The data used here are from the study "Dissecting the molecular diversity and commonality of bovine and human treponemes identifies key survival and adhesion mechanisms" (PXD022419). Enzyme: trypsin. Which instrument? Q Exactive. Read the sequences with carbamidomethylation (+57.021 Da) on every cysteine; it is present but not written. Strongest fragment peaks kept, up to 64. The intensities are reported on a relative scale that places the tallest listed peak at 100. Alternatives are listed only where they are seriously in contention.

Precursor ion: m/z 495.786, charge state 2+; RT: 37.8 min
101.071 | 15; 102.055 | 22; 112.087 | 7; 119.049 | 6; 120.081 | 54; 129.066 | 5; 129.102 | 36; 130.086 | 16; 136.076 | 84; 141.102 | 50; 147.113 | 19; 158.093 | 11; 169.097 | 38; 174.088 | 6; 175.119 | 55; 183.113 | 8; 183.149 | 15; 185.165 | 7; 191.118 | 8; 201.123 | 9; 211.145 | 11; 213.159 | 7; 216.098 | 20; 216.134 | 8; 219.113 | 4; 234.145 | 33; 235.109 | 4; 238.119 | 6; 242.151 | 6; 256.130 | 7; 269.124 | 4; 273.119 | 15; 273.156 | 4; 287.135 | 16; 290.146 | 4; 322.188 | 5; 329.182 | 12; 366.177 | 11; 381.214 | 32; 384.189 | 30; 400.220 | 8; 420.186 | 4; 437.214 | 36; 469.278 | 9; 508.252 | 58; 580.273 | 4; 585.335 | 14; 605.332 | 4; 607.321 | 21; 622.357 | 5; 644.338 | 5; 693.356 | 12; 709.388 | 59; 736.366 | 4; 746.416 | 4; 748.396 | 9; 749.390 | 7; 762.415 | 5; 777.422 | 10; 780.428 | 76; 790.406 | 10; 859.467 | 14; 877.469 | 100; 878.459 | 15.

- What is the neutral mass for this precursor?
  The calculation (m/z − 1.00728) × 2 returns 989.557 Da.

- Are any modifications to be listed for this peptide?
  No.

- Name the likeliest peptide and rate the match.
  IPASQIFSK, very strong, 99%

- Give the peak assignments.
  101.071 is imm. Q | 120.081 is imm. F | 129.102 is y1-H2O | 130.086 is y1-NH3 | 147.113 is y1 | 183.149 is a2 | 211.145 is b2 | 216.134 is y2-H2O | 234.145 is y2 | 238.119 is int(PAS-H2O) | 256.130 is int(PAS) | 269.124 is int(ASQ-H2O) | 287.135 is int(ASQ) | 329.182 is int(SQI) | 381.214 is y3 | 384.189 is int(PASQ) | 400.220 is int(ASQI) | 605.332 is y5-NH3 | 622.357 is y5 | 644.338 is int(PASQIF) | 709.388 is y6 | 762.415 is y7-H2O | 780.428 is y7 | 859.467 is y8-H2O
Probable second peptide in the scan: KLQASGYEVAFDR (3+), giving 175.119 is y1 | 290.146 is y2 | 437.214 is y3 | 508.252 is y4 | 585.335 is b6 | 607.321 is y5 | 736.366 is y6 | 748.396 is b7